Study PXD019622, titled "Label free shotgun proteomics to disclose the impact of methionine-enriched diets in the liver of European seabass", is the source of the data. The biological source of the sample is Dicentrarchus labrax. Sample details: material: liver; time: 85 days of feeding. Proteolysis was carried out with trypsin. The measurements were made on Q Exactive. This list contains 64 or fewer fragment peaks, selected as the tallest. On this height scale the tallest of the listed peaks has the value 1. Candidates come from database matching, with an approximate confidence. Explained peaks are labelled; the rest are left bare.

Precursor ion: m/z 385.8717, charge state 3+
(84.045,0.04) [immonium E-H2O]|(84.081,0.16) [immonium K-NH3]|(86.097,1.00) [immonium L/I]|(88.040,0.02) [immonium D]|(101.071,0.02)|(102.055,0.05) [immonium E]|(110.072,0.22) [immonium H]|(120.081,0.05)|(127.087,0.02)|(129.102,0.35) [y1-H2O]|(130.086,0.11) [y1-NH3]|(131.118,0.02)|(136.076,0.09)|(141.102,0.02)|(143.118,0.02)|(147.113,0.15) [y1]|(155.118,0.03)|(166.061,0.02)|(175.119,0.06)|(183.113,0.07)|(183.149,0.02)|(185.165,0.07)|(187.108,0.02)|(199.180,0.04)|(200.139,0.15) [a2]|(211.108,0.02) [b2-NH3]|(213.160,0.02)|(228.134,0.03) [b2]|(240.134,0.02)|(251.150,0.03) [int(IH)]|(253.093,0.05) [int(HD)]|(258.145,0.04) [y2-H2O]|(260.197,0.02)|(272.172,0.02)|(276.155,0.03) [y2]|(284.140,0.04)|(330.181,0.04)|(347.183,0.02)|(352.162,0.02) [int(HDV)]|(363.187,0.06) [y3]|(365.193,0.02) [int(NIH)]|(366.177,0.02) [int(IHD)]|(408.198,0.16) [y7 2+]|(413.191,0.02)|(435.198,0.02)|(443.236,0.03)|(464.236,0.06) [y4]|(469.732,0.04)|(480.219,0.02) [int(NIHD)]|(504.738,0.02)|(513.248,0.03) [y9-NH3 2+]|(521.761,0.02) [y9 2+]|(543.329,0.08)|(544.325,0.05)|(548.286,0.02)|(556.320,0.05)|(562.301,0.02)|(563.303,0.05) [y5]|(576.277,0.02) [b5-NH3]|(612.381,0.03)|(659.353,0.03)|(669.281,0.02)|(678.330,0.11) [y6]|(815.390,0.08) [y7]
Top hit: LNIHDVTSEK
ID confidence: 99%
Could also be: none
Mods: none | Molecular formula: C49H82N14O18 | Monoisotopic mass: 1154.5932 Da | Intensity explained: 72% | Cleavages seen: 9 of 9 | Observed mass: 1154.593 Da | Residues whose order the peaks leave open: none